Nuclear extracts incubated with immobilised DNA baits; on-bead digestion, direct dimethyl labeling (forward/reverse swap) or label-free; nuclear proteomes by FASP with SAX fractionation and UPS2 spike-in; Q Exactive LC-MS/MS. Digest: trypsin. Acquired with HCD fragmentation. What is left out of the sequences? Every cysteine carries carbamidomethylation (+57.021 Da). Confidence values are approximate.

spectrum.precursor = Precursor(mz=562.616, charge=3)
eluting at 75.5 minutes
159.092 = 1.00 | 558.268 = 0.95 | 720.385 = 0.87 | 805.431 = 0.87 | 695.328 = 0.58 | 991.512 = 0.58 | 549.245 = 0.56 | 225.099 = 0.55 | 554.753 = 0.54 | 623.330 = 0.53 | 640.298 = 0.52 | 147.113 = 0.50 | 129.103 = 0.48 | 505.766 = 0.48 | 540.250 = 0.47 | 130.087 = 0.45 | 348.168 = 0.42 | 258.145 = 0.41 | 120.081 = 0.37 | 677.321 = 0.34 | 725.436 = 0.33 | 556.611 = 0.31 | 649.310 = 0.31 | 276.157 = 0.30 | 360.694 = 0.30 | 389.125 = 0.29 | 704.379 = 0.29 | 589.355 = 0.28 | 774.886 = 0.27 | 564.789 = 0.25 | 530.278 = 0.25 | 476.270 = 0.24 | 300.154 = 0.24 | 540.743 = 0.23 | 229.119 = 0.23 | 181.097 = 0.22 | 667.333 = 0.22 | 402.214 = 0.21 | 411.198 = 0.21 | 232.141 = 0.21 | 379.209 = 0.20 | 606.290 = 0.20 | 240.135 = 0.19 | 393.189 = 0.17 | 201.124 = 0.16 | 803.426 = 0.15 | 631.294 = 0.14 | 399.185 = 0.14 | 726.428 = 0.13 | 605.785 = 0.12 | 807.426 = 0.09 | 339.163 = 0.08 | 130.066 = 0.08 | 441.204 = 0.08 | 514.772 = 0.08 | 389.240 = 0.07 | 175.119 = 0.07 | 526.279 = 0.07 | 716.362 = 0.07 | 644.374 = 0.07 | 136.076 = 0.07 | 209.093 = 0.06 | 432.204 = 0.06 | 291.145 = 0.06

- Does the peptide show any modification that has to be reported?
  No, nothing to report.

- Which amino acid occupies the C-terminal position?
  Lysine, written K.

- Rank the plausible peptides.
  HSSVFHWTDLSLEK
Est. probability: 0.99

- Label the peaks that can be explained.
    120.081 F immonium
  129.103 y1-H2O
  130.087 y1-NH3
  147.113 y1
  159.092 W immonium
  201.124 int LS
  225.099 b2
  229.119 int DL
  258.145 y2-H2O
  276.157 y2
  339.163 b6-H2O++
  348.168 b6++
  389.240 y3
  393.189 b4-H2O
  411.198 b4
  432.204 b7-H2O++
  441.204 b7++
  476.270 y4
  549.245 b9++
  556.611 p-H2O+++
  558.268 b5
  564.789 y9++
  589.355 y5
  605.785 b10++
  640.298 b11-H2O++
  667.333 a6
  677.321 b6-H2O
  695.328 b6
  704.379 y6
  774.886 y13++
  805.431 y7
  991.512 y8